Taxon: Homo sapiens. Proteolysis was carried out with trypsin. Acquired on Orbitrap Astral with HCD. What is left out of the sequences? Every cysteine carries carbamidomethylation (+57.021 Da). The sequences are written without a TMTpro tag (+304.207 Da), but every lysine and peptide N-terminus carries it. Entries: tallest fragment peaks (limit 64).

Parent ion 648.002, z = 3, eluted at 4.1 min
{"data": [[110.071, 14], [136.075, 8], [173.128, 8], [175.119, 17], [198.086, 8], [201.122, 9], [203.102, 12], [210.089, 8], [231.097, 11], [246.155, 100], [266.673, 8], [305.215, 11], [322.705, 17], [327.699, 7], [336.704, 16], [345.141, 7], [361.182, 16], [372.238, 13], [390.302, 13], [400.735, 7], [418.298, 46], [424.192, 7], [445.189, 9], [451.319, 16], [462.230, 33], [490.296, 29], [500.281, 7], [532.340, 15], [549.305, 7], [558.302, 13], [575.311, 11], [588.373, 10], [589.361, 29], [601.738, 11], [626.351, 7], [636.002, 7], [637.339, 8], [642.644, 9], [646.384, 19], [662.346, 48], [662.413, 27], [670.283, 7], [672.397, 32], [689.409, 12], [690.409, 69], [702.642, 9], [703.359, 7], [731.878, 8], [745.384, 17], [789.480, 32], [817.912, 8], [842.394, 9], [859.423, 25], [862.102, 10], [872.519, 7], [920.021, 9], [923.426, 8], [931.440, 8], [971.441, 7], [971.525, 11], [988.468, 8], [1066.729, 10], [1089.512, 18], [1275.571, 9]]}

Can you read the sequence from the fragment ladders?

The precursor ion at m/z 648.002 carries charge 3+, so its neutral mass is 1940.984 Da.

y-ion ladder, read starting at the C-terminus, from H2O plus a proton (19.018):
y1 175.119: +156.101 = R
y2 246.155: +71.036 = A
y3 361.182: +115.027 = D
y4 462.230: +101.048 = T
y5 575.311: +113.081 = L/I
y6 662.346: +87.035 = S
y8 923.426: +261.080 = a gap that may be C(+57.02) + T, or M(+15.99) + N (this step gives no order)
Mass difference, last y ion to MH+: 1018.57 = a gap that this step does not resolve

The b series is read from the N-terminus and starts from a proton (1.007):
b1 418.298: +417.291 = L/I with the terminal +304.21
b2 532.340: +114.042 = N
b3 589.361: +57.021 = G
b4 690.409: +101.048 = T
b5 789.480: +99.071 = V

From b 789.480, y 923.426 and the neutral mass: 230.09 = a gap that may be E + T, or M + V (this step gives no order)

Together the steps give LNGTV<gap 230.09><gap 261.080>SLTDAR, with each open stretch written as its mass. L is written for L/I.

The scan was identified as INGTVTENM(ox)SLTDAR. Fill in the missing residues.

TE accounts for the 230.09 gap (calc. 230.090).
NM(ox) accounts for the 261.080 gap (calc. 261.078).
The whole peptide comes to 1940.980 Da, against 1940.984 measured.

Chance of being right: 0.99
Peak labels:
  173.128 internal-TV-CO
  175.119 y1
  201.122 internal-TV
  203.102 internal-TE-CO
  231.097 internal-TE
  246.155 y2
  305.215 whole tag
  345.141 internal-TEN
  361.182 y3
  390.302 a1
  418.298 b1
  462.230 y4
  532.340 b2
  575.311 y5
  589.361 b3
  662.346 y6
  662.413 a4
  672.397 b4-H2O
  690.409 b4
  745.384 y7-CH4SO
  789.480 b5
  859.423 y8-CH4SO
  872.519 b6-H2O
  923.426 y8
  988.468 y9-CH4SO
  1089.512 y10-CH4SO